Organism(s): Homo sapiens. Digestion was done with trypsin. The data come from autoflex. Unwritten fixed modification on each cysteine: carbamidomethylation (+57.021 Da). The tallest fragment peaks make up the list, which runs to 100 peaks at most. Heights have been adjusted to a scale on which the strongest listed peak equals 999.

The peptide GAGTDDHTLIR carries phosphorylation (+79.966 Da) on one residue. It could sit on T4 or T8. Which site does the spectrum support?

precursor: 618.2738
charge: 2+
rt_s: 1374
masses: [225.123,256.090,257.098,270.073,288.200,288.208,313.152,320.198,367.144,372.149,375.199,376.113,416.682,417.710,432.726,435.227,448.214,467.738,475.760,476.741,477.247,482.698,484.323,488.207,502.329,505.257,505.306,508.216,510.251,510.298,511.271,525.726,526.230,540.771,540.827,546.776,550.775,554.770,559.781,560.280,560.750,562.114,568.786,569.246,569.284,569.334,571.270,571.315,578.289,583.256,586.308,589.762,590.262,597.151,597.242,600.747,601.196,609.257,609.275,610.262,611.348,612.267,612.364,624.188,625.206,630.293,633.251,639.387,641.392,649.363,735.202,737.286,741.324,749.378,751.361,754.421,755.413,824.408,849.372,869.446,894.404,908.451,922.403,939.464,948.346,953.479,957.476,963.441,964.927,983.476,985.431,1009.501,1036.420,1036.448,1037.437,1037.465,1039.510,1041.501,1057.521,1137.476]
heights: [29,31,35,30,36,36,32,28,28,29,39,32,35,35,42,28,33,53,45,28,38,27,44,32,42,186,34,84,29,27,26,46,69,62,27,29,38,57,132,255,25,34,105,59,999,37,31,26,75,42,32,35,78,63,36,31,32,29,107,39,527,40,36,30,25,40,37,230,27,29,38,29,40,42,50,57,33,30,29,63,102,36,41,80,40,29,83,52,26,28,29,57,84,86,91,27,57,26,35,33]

The position is T4, as in GAGT[+79.9663]DDHTLIR. Ion(s) b6 at 597.151, y5 at 639.387 and y7 at 869.446: match for T4, no match for T8.

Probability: 0.99
Identified fragments: 288.200 y2, 320.198 y5(2+), 435.227 y7(2+), 476.741 y8-H3PO4(2+), 484.323 y4-H2O, 502.329 y4, 505.257 y9-H3PO4(2+), 525.726 y8(2+), 540.771 y10-H3PO4(2+), 569.284 prec-H3PO4(2+), 589.762 y10(2+), 597.151 b6, 609.275 prec-H2O(2+), 639.387 y5, 737.286 b8-H3PO4, 754.421 y6, 869.446 y7, 948.346 b9, 963.441 b10-H3PO4, 1009.501 y9-H3PO4